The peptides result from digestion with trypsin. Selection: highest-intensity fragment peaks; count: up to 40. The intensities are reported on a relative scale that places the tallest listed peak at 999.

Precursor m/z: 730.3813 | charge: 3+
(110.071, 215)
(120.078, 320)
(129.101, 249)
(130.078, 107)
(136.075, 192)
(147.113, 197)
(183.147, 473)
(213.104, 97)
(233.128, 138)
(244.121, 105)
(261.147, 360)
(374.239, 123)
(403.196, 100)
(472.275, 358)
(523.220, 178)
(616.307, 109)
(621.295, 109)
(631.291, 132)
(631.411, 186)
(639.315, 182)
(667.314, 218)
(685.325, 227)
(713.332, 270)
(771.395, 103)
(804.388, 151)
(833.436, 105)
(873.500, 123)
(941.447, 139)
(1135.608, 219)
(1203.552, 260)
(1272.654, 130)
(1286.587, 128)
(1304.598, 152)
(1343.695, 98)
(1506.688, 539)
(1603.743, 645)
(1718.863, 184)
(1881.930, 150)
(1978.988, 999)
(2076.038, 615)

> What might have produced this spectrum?
LPPYFDIAHFDTIADVLNK [99%]

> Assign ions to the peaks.
110.071 (H immonium), 120.078 (F immonium), 129.101 (y1-H2O), 136.075 (Y immonium), 147.113 (y1), 183.147 (a2), 374.239 (y3), 523.220 (int(PYFD)), 873.500 (y8), 1135.608 (y10), 1272.654 (y11), 1343.695 (y12), 1718.863 (y15), 1881.930 (y16), 1978.988 (y17), 2076.038 (y18)

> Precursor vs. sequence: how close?
Theoretical m/z = 730.3808, thus error = +0.7 ppm.

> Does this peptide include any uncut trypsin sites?
The peptide contains none.

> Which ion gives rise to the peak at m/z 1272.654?
m/z 1272.654: y11, the last 11 residues (HFDTIADVLNK), charge 1+.

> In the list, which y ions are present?
y1, y3, y8, y10, y11, y12, y15, y16, y17 and y18.